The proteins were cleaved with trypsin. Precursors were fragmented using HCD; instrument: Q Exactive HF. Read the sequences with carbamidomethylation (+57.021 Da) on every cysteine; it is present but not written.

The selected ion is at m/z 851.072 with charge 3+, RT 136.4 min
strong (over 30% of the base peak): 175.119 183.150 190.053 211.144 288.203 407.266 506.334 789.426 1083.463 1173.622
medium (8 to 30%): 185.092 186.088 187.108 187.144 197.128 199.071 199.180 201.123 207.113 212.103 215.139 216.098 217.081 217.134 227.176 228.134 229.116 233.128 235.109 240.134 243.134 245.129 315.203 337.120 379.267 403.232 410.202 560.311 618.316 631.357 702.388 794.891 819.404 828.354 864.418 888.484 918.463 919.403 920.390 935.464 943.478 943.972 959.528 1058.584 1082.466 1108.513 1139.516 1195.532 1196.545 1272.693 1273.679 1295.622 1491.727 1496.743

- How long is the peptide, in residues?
  The peptide has 23 residues.

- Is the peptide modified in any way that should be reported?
  Yes, the peptide is modified: acetylation on the N-terminus and oxidation on M1.

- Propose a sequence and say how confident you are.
  (ac)-M(ox)FSQNPYESHVDVAVSAASANLR - 0.99

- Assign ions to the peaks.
  175.119	y1
288.203	y2
560.311	y5
631.357	y6
702.388	y7
789.426	y8
888.484	y9
959.528	y10
1058.584	y11
1173.622	y12
1272.693	y13
943.478	y18^2+
190.053	b1
337.120	b2
943.972	y18^2+ 13C

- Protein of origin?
  VPS37 C-terminal domain-containing protein (vps-37, O44158, Caenorhabditis elegans), residues 1 to 23.

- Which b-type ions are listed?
  b1 and b2.

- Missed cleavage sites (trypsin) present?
  There are none.